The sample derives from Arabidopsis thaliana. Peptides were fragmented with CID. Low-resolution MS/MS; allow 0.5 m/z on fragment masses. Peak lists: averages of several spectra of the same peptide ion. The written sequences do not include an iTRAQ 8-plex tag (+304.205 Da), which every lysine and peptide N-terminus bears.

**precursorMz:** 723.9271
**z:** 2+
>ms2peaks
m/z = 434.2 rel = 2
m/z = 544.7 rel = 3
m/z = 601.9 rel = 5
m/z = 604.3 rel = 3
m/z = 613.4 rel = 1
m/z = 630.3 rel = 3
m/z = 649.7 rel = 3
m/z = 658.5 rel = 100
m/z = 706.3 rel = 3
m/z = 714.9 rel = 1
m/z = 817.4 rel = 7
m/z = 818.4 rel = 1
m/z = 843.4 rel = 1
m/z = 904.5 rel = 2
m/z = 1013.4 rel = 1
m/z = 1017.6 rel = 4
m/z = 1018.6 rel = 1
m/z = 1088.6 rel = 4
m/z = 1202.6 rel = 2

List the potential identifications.
EAVNVSLANLL, probability 99%

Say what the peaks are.
434.2 = b1; 604.3 = b3; 630.3 = y6; 817.4 = b5; 818.4 = b5 isotope; 904.5 = b6; 1017.6 = b7; 1018.6 = b7 isotope; 1088.6 = b8; 1202.6 = b9

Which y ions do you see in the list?
y6.

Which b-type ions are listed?
b1, b3, b5, b6, b7, b8 and b9.

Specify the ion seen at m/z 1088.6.
At m/z 1088.6 the ion is b8, which denotes the first 8 residues (EAVNVSLA), charge 1+.

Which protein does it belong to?
Beta carbonic anhydrase 1, chloroplastic (BCA1, P27140), residues 283 to 293 (shared; other genes: 1).